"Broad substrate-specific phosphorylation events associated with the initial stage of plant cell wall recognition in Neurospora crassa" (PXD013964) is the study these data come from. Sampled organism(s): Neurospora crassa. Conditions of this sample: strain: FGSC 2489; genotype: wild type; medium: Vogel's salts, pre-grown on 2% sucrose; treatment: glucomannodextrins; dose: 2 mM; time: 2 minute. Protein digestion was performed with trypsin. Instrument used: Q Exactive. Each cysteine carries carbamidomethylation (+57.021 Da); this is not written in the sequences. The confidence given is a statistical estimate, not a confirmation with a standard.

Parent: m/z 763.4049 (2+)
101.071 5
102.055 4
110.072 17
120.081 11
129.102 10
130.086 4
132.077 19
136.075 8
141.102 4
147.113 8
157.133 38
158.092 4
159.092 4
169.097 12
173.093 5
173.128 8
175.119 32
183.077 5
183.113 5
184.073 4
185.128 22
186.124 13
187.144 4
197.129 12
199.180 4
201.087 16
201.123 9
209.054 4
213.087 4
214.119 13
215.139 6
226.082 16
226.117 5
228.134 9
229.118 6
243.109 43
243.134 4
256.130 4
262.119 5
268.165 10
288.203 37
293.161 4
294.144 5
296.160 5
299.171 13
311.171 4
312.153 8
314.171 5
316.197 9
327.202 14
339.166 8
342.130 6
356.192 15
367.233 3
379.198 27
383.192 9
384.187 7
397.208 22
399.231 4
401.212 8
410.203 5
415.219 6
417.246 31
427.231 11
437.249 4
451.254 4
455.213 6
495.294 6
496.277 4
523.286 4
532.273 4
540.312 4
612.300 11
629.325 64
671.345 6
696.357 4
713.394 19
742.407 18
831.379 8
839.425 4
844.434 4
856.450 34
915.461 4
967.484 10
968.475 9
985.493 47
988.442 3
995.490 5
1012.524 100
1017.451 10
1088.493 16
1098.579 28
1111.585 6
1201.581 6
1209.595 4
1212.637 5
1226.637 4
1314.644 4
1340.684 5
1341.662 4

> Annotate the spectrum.
175.119 is y1; 288.203 is y2; 417.246 is y3; 713.394 is y7; 844.434 is y8; 1012.524 is y10; 1111.585 is y11; 1212.637 is y12; 201.087 is b2; 314.171 is b3; 415.219 is b4; 967.484 is b10; 158.092 is y1-NH3; 399.231 is y3-H2O; 995.490 is y10-NH3; 183.077 is b2-H2O; 296.160 is b3-H2O; 397.208 is b4-H2O; 496.277 is b5-H2O; 102.055 is a1; 173.093 is a2; 226.117 is PGA internal; 268.165 is VPA internal

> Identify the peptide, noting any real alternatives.
EALTVPAMPGAAELR [confident]
Likely interfering peptide: AINQLENLPDELR (2+, m/z 762.90): 185.128 is b2; 299.171 is b3; 427.231 is b4; 532.273 is y4; 540.312 is b5; 629.325 is y5; 742.407 is y6; 856.450 is y7; 985.493 is y8; 1098.579 is y9; 1226.637 is y10; 1340.684 is y11